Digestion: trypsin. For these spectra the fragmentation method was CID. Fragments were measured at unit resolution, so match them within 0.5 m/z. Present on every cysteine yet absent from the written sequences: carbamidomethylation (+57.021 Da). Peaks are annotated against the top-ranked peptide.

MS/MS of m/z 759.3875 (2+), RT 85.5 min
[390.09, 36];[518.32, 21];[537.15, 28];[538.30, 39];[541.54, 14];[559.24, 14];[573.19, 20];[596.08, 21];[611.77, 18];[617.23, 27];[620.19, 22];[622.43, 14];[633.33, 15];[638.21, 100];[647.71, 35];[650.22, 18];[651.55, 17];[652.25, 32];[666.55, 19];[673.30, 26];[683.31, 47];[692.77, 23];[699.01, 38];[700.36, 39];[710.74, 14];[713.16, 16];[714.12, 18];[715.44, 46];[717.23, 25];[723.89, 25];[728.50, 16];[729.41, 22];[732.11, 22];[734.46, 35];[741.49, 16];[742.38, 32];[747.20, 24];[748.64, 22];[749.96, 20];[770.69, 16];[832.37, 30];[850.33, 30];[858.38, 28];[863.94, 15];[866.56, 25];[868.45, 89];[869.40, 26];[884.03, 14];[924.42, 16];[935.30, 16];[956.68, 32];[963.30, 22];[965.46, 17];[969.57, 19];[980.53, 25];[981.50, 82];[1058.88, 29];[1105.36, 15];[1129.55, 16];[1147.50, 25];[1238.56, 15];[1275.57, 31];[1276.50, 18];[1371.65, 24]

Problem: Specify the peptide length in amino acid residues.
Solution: Peptide length = 12 residues.

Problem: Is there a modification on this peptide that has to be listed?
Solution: Negative.

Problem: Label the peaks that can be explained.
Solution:
538.30 → y4
652.25 → y5 +N
868.45 → y7 +DT
981.50 → y8 +I
1275.57 → y10 +FF
638.21 → y10^2
390.09 → b3 +LEF
537.15 → b4 +F
650.22 → b5 +I
866.56 → b7 +DT
980.53 → b8 +N
1371.65 → b11 +PFF
850.33 → y7-18
747.20 → b6-18
622.43 → a5
963.30 → b8-17 or y8-18
869.40 → y7+i
1276.50 → y10+i

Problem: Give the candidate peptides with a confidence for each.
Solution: LEFFIDTNPFFK (secure)